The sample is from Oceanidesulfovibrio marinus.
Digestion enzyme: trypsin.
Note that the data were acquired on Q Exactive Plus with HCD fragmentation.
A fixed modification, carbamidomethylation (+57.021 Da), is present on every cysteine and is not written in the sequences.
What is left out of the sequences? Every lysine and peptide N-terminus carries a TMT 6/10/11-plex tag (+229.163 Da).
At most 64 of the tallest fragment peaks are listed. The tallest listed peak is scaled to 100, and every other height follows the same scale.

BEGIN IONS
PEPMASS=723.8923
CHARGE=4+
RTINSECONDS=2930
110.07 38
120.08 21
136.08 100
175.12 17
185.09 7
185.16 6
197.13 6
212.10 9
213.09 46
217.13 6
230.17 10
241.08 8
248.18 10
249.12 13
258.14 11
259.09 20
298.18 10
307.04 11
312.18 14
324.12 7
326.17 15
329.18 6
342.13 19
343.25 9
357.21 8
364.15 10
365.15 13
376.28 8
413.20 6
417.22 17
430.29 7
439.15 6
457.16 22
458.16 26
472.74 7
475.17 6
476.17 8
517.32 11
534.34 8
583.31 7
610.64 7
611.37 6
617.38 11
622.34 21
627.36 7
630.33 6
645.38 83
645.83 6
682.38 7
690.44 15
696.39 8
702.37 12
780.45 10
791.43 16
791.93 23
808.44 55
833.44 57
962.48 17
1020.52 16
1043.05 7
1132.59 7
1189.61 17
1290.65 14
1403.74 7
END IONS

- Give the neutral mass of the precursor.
  Take the m/z, subtract 1.00728, multiply what remains by 4, and you get 2891.540 Da.

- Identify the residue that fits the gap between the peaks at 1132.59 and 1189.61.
  Measured gap 57.02 versus residue mass 57.02: a match to glycine (G).

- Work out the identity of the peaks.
  175.12,y1+
312.18,y2+
622.34,y5+
833.44,y7+
417.22,y7++
962.48,y8+
1132.59,y10+
1189.61,y11+
1290.65,y12+
645.83,y12++
1403.74,y13+
702.37,y13++
1043.05,y20++
343.25,b1+
430.29,b2+
517.32,b3+
645.38,b4+
808.44,b5+
1020.52,b7+
472.74,y8-H2O++
627.36,b4-H2O+
617.38,a4+
780.45,a5+
185.09,int(PD-CO)
212.10,int(PN)
213.09,int(PD)
258.14,int(ISG)
326.17,int(PDI)
329.18,int(LTGG)
357.21,int(SGIV)
413.20,int(PDIS)
583.31,int(PDISGI)
110.07,Imm-H
136.08,Imm-Y
230.17,cleaved tag

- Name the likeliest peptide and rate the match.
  {"LSSQYPDISGIVLTGGIEPNPNVHR": 0.99}